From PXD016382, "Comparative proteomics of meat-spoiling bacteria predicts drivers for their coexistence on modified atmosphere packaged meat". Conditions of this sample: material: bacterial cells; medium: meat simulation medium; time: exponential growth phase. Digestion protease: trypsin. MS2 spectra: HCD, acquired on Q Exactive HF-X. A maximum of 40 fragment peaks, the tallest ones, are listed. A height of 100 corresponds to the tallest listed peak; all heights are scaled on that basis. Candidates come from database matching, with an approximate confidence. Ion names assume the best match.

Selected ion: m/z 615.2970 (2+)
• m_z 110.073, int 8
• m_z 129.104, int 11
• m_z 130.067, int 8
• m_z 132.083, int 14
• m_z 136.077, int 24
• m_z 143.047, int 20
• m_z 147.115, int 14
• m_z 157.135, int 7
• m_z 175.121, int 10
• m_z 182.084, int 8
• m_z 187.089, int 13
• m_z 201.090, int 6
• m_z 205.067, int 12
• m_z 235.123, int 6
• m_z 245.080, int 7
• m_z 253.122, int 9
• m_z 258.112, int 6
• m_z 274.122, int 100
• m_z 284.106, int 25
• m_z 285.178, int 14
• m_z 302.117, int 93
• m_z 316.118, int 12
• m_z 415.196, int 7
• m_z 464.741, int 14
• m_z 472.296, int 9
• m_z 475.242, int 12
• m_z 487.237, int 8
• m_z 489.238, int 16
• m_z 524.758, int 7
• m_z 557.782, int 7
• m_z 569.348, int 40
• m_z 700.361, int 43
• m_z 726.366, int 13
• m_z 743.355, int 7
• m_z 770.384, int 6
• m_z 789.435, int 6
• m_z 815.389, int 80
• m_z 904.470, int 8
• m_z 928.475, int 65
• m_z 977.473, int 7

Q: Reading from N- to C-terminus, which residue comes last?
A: That is tyrosine (Y).

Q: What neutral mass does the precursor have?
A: In daltons, 1228.579, from (m/z − 1.00728) × 2.

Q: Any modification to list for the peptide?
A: The answer is no.

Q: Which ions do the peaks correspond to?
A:
110.073,imm H
136.077,imm Y
182.084,y(1)
235.123,int. PH
253.122,y(2)
274.122,a(2)
284.106,b(2)-H2O
302.117,b(2)
464.741,y(8)^2
487.237,y(4)
489.238,b(8)^2
524.758,b(9)^2
557.782,y(9)^2
700.361,y(6)
743.355,b(6)
815.389,y(7)
928.475,y(8)
977.473,b(8)

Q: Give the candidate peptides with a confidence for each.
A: DWIDGRPHAY 0.99

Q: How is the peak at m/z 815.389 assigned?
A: The signal at m/z 815.389 corresponds to y(7), namely the last 7 residues (DGRPHAY), charge 1+.